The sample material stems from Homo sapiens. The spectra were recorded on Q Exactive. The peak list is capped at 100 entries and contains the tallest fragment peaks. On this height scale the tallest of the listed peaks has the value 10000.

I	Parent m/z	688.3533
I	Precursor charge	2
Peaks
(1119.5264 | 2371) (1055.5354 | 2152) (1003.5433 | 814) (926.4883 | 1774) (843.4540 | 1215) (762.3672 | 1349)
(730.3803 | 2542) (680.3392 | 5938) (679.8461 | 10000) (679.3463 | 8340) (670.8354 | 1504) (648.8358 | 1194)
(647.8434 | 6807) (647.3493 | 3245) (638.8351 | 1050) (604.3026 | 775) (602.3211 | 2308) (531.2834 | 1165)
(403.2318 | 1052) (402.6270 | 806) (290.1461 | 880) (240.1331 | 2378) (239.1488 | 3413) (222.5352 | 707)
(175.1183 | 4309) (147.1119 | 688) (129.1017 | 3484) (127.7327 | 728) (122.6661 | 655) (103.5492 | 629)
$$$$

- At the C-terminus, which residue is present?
  It is arginine (R).

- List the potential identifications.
  QKEM(ox)LQAQLDR
Confidence: 0.99

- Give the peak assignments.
  175.1183 y1, 290.1461 y2, 403.2318 y3, 531.2834 y4, 602.3211 y5, 730.3803 y6, 843.4540 y7, 1119.5264 y9, 926.4883 y8-CH4SO, 1055.5354 y9-CH4SO, 239.1488 b2-H2O, 240.1331 b2-NH3, 679.3463 prec-H2O^2, 679.8461 prec-NH3^2, 680.3392 prec-NH3^2 M+1

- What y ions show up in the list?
  y1, y2, y3, y4, y5, y6, y7 and y9.

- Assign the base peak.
  Peak at m/z 679.8461, assigned prec-NH3^2: the whole peptide after loss of ammonia.